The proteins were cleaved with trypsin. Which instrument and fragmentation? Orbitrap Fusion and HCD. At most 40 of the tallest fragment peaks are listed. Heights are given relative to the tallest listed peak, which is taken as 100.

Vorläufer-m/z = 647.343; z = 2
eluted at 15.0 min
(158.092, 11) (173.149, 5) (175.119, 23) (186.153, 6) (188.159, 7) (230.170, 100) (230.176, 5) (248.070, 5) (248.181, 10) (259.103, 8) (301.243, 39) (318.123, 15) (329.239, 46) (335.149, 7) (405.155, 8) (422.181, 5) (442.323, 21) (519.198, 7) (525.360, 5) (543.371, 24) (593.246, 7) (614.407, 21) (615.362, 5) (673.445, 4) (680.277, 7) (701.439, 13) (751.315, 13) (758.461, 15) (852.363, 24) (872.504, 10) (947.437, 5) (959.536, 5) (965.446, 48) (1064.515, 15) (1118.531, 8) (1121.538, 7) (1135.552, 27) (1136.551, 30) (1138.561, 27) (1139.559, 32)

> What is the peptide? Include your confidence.
[TMT6plex]-VLTASGNSC[Carbamidomethyl]R (prob. 0.99)

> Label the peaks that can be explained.
  230.170 intact tag
  965.446 y9
  329.239 b1
  301.243 a1
  852.363 y8
  543.371 b3
  175.119 y1
  442.323 b2
  614.407 b4
  318.123 y2-NH3
  758.461 b6
  701.439 b5
  751.315 y7
  158.092 y1-NH3
  872.504 b7
  405.155 y3-NH3
  259.103 internal SGN
  680.277 y6
  593.246 y5
  335.149 y2
  519.198 y4-NH3
  525.360 b3-H2O
  959.536 b8
  947.437 y9-H2O
  422.181 y3
  248.070 internal SC[Carbamidomethyl]
  673.445 a5